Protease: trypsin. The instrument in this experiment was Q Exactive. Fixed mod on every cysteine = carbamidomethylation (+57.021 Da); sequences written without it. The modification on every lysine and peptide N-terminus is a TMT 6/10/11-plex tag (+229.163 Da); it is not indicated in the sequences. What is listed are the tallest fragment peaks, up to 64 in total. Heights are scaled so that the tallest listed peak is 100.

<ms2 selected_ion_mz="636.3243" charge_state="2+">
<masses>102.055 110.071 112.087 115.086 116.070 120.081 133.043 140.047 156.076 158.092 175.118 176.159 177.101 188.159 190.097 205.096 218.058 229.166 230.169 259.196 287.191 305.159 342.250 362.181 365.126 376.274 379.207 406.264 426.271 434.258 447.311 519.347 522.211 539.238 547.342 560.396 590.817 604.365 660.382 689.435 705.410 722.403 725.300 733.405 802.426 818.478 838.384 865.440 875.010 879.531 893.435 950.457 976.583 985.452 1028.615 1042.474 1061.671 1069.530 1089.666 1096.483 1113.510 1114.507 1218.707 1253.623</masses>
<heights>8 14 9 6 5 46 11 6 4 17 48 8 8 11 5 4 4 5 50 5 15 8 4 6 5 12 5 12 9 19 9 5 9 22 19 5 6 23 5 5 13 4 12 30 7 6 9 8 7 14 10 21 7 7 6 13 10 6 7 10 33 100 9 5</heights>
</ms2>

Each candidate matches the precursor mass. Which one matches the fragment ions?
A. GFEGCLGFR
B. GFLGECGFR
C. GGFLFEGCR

Option B, GFLGECGFR.

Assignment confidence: secure
Peak annotations: 175.12 y1; 379.21 y3; 539.24 y4; 725.30 y6; 838.38 y7; 985.45 y8; 287.19 b1; 434.26 b2; 547.34 b3; 604.37 b4; 733.41 b5; 893.44 b6; 950.46 b7; 158.09 y1-17; 305.16 y2-17; 362.18 y3-17; 522.21 y4-17; 259.20 a1; 406.26 a2; 519.35 a3; 705.41 a5; 865.44 a6; 177.10 GF-28 internal; 205.10 GF internal; 218.06 CG internal; 365.13 CGF internal; 102.06 E immonium; 112.09 R-17 immonium; 120.08 F immonium; 133.04 C(cam) immonium; 230.17 tag ion